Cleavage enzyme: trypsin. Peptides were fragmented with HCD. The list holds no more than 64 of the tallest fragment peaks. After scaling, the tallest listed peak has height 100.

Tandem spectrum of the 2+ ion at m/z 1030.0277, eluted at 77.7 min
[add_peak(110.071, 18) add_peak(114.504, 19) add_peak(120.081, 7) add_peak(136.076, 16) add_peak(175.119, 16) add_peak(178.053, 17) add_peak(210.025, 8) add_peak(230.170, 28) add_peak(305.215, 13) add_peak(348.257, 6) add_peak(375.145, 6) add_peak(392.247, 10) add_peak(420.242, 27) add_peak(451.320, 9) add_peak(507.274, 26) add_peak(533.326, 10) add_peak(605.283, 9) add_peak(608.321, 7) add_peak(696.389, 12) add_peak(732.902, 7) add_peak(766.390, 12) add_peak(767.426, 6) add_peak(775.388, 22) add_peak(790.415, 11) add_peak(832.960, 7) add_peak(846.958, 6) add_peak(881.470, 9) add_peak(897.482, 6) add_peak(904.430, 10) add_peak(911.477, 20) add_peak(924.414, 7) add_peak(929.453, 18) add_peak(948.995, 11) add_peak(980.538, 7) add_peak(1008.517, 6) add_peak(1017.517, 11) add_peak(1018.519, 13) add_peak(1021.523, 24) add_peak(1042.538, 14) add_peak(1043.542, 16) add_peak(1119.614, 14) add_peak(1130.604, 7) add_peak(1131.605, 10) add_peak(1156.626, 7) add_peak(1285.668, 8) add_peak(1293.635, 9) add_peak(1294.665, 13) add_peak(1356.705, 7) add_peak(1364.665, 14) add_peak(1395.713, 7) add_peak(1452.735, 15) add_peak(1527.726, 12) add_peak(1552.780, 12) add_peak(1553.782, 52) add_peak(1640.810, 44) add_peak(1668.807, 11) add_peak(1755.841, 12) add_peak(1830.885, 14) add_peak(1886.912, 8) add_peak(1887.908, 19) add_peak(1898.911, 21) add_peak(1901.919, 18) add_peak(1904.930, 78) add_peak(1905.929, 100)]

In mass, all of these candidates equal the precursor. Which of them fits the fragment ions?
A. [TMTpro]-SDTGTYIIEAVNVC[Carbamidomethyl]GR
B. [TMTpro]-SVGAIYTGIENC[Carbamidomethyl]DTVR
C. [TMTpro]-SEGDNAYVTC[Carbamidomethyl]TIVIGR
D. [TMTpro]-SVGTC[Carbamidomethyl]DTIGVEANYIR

[TMTpro]-SDTGTYIIEAVNVC[Carbamidomethyl]GR, labeled A. Ion types: b and y; matched: 13 for A, 2 for B, 2 for C and 3 for D.

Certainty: very strong
Annotated peaks: 507.274 -> b2, 1021.523 -> parent-NH3++, 775.388 -> y7, 929.453 -> b6, 136.076 -> immonium Y, 1043.542 -> b7 iso1, 175.119 -> y1, 1042.538 -> b7, 305.215 -> whole tag, 1018.519 -> y9 iso1, 1552.780 -> y14, 766.390 -> b5, 1017.517 -> y9, 904.430 -> y8, 392.247 -> b1, 605.283 -> y5, 608.321 -> b3, 1130.604 -> y10, 375.145 -> y3-NH3